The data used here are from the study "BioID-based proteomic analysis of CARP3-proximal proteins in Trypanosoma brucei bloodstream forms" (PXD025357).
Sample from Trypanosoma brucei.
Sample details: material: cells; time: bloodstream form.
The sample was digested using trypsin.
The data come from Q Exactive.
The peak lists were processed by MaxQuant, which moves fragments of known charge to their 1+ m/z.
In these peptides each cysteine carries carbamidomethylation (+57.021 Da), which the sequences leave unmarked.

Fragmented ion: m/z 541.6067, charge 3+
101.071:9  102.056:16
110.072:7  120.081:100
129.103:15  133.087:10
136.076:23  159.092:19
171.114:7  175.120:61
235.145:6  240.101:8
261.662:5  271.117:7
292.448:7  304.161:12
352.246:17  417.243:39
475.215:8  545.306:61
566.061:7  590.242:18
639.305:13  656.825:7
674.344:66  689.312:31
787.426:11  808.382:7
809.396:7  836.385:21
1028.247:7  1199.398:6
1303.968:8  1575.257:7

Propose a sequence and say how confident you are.
1) VPTFEDFLEQLER (very high, 99%)

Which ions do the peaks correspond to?
  101.071 imm(Q)
  102.056 imm(E)
  120.081 imm(F)
  175.120 y1
  304.161 y2
  417.243 y3
  475.215 int PTFE
  545.306 y4
  590.242 int PTFED
  674.344 y5
  689.312 b6
  787.426 y6
  808.382 a7
  836.385 b7